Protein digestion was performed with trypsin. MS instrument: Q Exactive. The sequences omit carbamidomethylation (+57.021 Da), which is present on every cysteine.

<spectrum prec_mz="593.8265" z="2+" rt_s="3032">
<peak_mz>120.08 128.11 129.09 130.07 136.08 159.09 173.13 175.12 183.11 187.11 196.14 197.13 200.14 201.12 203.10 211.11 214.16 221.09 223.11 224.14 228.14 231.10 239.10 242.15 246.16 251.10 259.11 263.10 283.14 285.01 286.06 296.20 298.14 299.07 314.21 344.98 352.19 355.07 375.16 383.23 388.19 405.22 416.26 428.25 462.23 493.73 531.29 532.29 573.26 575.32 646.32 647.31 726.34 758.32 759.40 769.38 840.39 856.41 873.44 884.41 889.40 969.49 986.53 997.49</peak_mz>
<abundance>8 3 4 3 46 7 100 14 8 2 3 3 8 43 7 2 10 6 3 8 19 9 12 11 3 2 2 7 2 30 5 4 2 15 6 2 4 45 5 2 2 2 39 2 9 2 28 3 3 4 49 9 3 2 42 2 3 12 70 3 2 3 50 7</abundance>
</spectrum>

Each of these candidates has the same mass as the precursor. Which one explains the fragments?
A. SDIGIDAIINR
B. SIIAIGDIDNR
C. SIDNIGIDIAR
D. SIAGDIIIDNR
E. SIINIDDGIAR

SIINIDDGIAR, listed as E. A count of matched b and y ions gives 1 for A, 5 for B, 4 for C, 3 for D and 11 for E.

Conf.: high
Annotated peaks: 175.12 is y1; 246.16 is y2; 416.26 is y4; 531.29 is y5; 646.32 is y6; 759.40 is y7; 873.44 is y8; 986.53 is y9; 201.12 is b2; 314.21 is b3; 428.25 is b4; 856.41 is y8-NH3; 969.49 is y9-NH3; 183.11 is b2-H2O; 296.20 is b3-H2O; 173.13 is a2; 200.14 is int IN-CO; 228.14 is int IN; 242.15 is int GIA